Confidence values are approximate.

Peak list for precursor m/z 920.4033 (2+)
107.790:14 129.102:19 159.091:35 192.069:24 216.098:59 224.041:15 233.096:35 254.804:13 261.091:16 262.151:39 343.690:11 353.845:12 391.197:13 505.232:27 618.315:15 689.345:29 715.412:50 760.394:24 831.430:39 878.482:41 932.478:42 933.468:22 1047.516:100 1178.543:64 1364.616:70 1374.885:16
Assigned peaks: y2 = 262.151; y3 = 391.197; y4 = 505.232; y5 = 618.315; y6 = 689.345; y7 = 760.394; y8 = 831.430; y9 = 932.478; y10 = 1047.516; y11 = 1178.543; y12 = 1364.616; b2 = 261.091; a2 = 233.096; int SQ = 216.098; immonium W = 159.091
Top hit: EMSQWMDTAAALNESR, confident, 99%
Modifications: none
Chemical formula: C75H118N22O28S2
Calculated monoisotopic mass: 1838.7927 Da
Matched intensity: 72%
From protein: L-arabinose isomerase (araA, P94523)
Residues: 158-173
Measured neutral mass: 1838.792 Da

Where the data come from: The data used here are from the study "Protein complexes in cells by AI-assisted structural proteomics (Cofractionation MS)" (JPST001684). Sample origin: Bacillus subtilis subsp. subtilis str. 168. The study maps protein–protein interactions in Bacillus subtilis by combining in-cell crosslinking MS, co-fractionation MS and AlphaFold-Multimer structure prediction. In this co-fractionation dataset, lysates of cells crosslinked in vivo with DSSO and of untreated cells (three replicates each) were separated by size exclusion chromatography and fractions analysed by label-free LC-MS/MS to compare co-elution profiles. Sample details: strain: 168. Enzymatic digestion was performed using trypsin. The mass spectrometer used for acquisition was Q Exactive.